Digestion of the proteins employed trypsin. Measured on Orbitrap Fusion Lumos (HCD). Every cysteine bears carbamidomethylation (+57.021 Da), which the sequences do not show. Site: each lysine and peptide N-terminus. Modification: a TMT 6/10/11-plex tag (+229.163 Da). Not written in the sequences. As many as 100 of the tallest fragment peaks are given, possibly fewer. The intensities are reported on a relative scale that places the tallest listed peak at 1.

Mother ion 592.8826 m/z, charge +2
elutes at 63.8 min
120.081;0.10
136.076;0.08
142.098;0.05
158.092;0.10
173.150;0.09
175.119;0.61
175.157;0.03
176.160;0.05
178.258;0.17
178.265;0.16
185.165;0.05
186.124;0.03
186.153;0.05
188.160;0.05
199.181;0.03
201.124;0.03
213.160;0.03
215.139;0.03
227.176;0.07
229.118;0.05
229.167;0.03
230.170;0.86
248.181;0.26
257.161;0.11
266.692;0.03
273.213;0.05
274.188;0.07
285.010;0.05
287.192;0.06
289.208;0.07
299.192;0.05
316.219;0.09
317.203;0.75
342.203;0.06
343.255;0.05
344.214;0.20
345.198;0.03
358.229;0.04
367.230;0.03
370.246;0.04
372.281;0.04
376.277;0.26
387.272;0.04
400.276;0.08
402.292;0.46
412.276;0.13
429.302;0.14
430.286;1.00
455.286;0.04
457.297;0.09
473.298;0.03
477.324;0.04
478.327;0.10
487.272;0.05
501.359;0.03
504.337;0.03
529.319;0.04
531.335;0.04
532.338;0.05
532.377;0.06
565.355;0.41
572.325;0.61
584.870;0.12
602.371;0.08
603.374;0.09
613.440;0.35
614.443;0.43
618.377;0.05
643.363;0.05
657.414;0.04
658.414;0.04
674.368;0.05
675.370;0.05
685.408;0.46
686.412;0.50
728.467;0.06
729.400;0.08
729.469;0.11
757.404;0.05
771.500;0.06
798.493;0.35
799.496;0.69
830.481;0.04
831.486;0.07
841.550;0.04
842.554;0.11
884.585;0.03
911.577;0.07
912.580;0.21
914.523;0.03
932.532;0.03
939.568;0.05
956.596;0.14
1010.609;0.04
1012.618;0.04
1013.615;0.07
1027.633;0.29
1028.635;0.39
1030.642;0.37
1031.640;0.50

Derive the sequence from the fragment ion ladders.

For the precursor at m/z 592.8826 in charge state 2+, the neutral mass is 1183.751 Da.

From a start of water plus a proton (19.018), the y ions read from the C-terminal end:
y1 175.119: +156.101 = R
y2 274.188: +99.069 = V
y3 387.272: +113.084 = L/I
y5 613.440: +226.168 = a mass that would fit L/I + L/I
y6 728.467: +115.027 = D
y7 841.550: +113.083 = L/I
How far from the last y ion to MH+? 343.21 = N with the terminal +229.16

b ions in order from the N-terminus, measured from a proton (1.007):
b1 344.214: +343.207 = N with the terminal +229.16
b2 457.297: +113.083 = L/I
b3 572.325: +115.028 = D
b4 685.408: +113.083 = L/I
b5 798.493: +113.085 = L/I
b6 911.577: +113.084 = L/I
Last b -> MH+ - H2O (whole peptide): 255.17 = maybe R + V; order not shown

The match is NIDILIVR (calculated mass 1183.749 Da). The masses do not tell L from I, so that choice is not read from the ladders.

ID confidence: 0.99
Annotation: y1-NH3 (158.09), y1 (175.12), tag ion (230.17), y2-NH3 (257.16), y2 (274.19), a1 (316.22), int. IDI (342.20), b1 (344.21), y3-NH3 (370.25), y3 (387.27), y7-H2O²⁺ (412.28), a2 (429.30), int. IDIL (455.29), b2 (457.30), b3 (572.33), y5 (613.44), a4 (657.41), b4 (685.41), y6 (728.47), b5 (798.49), y7 (841.55), b6 (911.58)
Probable second peptide in the scan: TSIAIDTIINQK, 3+, precursor 592.36. Ions: y1 (376.28), y2 (504.34), b3 (531.34), b4 (602.37), y3 (618.38), b6 (830.48)